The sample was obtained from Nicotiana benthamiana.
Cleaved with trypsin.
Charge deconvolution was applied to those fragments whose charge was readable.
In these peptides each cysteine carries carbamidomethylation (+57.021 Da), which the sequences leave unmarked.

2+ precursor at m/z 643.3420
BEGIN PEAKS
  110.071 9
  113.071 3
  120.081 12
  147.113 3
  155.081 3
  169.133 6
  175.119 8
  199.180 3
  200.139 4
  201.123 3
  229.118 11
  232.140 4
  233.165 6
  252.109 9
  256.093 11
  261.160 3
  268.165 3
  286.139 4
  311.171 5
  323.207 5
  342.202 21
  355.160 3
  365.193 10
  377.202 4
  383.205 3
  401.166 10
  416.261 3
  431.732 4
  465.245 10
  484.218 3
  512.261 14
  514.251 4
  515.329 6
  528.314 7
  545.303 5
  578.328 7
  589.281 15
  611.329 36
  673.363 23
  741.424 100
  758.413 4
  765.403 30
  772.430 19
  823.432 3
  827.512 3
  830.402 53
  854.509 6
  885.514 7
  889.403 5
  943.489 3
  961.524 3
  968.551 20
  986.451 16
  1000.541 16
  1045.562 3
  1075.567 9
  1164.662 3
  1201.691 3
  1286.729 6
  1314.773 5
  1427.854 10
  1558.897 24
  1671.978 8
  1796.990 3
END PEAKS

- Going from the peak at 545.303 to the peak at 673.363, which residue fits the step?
  gap=128.060; residue=glutamine (Q); residue mass=128.059

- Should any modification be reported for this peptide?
  No modifications to list.

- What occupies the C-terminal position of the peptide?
  Arginine, symbol R.

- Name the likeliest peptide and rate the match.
  1. DGLDLVQEAIGR: 99%

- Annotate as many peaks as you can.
  y6 = 673.363, y7 = 772.430, y9 = 1000.541, b4 = 401.166, y1 = 175.119, y8 = 885.514, y5 = 545.303, y2 = 232.140, b5 = 514.251, b3 = 286.139, y4 = 416.261

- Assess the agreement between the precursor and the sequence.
  The error is +1.6 ppm relative to the theoretical m/z of 643.3410.